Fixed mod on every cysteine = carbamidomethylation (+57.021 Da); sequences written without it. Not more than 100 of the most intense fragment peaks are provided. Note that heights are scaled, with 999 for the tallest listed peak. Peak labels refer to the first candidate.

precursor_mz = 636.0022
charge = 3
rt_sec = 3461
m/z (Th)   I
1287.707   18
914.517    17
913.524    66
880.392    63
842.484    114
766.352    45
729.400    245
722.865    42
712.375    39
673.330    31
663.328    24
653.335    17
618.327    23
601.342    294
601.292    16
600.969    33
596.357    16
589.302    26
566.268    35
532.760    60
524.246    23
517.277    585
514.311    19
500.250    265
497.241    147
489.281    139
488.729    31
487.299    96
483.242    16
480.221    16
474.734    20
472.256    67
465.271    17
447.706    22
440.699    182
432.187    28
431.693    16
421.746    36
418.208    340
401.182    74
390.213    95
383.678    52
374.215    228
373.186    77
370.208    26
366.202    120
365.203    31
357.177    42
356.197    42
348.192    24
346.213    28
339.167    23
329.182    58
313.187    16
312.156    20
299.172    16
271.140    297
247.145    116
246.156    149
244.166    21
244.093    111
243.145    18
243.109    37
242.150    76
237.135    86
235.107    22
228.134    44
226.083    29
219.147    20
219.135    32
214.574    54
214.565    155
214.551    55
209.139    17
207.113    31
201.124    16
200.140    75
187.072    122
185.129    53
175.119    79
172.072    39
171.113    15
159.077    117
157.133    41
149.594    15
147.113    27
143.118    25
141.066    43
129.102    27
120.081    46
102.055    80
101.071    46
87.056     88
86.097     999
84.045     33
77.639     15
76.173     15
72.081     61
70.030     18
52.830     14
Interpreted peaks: 72.081 = V immonium; 84.045 = E-H2O immonium; 86.097 = L/I immonium; 87.056 = N immonium; 101.071 = Q immonium; 102.055 = E immonium; 141.066 = internal GT-H2O; 157.133 = internal LA-CO; 159.077 = internal GT; 175.119 = y1+; 185.129 = internal LA; 200.140 = internal NL-CO; 209.139 = a2+; 226.083 = internal EN-H2O; 228.134 = internal NL; 237.135 = b2+; 242.150 = internal LQ; 243.109 = internal QN; 244.093 = internal EN; 246.156 = y2+; 299.172 = internal NLA; 313.187 = internal ALQ; 339.167 = internal ENL-H2O; 357.177 = internal ENL; 365.203 = y6++; 374.215 = y3+; 383.678 = b8++; 421.746 = y7++; 431.693 = b9-H2O++; 432.187 = b9-NH3++; 440.699 = b9++; 487.299 = y4+; 488.729 = b10-NH3++; 497.241 = b10++; 524.246 = b11-NH3++; 532.760 = b11++; 566.268 = b6+; 589.302 = b12++; 601.342 = y5+; 653.335 = b13++; 712.375 = y6-NH3+; 729.400 = y6+; 766.352 = b8+; 842.484 = y7+; 880.392 = b9+; 913.524 = y8+
Peptide call: VHGGTNAENLALQNIQAR (confident, 99%)
Calculated mass: 1904.9817 Da; Error: +1.6 ppm; Backbone bonds with an ion: 12 of 17; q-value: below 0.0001; Species: Cryptococcus neoformans

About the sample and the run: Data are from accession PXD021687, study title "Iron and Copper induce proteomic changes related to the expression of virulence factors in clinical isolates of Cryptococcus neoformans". Sample: Cryptococcus neoformans VNI. The peptides come from proteins digested with trypsin. Acquired on Q Exactive HF.